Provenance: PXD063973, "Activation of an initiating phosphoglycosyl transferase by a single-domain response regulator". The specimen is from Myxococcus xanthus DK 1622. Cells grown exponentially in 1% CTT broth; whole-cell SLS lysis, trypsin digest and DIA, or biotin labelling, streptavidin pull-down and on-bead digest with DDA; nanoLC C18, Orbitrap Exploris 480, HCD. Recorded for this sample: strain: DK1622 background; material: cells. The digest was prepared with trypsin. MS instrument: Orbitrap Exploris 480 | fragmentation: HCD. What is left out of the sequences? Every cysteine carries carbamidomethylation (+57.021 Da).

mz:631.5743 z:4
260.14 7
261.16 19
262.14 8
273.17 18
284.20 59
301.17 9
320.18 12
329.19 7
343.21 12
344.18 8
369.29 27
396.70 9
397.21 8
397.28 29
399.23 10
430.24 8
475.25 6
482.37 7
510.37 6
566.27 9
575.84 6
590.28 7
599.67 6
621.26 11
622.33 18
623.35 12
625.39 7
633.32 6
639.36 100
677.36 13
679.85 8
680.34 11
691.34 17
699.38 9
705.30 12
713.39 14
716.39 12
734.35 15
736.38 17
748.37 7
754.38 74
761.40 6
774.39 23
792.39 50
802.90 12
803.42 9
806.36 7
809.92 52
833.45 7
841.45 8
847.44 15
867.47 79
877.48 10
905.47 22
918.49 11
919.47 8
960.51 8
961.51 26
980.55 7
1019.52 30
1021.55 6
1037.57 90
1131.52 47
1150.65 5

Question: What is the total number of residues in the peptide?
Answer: 21 residues in total.

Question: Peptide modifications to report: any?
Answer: None to report.

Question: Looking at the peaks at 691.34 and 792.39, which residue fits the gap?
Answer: Peak-to-peak difference 101.05; matches threonine (T), residue mass 101.05.

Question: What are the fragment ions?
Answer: {"262.14": "y2", "475.25": "y4", "590.28": "y5", "705.30": "y6", "806.36": "y7", "1131.52": "y10", "566.27": "y10++", "679.85": "y12++", "736.38": "y13++", "809.92": "y14++", "691.34": "b5", "792.39": "b6", "396.70": "b6++", "905.47": "b7", "344.18": "y3-NH3", "774.39": "b6-H2O", "877.48": "a7", "680.34": "y12++ iso1"}

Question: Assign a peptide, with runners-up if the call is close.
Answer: LREYETIFLVKPDLTDDNVDK
Confidence: fairly high
Probably co-isolated: LLGLIDPQAPAR, 2+, precursor 632.38. Ions: b3 284.20, y3 343.21, b4 397.28, b5 510.37, b6 625.39, y6 639.36, y7 754.38, y8 867.47, y9 980.55, y10 1037.57